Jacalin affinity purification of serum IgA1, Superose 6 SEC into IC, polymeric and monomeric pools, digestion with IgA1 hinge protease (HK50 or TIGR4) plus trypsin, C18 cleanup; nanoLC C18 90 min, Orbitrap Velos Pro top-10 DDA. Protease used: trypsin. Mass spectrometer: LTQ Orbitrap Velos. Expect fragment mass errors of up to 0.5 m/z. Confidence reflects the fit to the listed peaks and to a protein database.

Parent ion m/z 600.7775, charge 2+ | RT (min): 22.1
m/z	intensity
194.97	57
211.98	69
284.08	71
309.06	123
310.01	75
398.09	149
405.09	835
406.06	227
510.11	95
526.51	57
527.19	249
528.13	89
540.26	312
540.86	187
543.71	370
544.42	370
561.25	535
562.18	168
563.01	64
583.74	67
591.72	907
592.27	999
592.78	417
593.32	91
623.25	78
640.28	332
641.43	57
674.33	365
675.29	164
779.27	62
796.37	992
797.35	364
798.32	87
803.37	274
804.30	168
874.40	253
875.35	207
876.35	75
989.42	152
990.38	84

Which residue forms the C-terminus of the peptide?
Residue: cysteine (C).

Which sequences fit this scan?
NPDAEIRPWC
Confidence: very high

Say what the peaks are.
b2-NH3+ 194.97 | b2+ 211.98 | b3-H2O+ 309.06 | b4+ 398.09 | y3+ 405.09 | y3+ isotope 406.06 | b5-NH3+ 510.11 | b5+ 527.19 | b5+ isotope 528.13 | b9++ 540.26 | y9++ 543.71 | y4+ 561.25 | y4+ isotope 562.18 | precursor-H2O++ 591.72 | b6-NH3+ 623.25 | b6+ 640.28 | b6+ isotope 641.43 | y5+ 674.33 | y5+ isotope 675.29 | b7-NH3+ 779.27 | b7+ 796.37 | b7+ isotope 797.35 | y6+ 803.37 | y6+ isotope 804.30 | y7+ 874.40 | y8+ 989.42 | y8+ isotope 990.38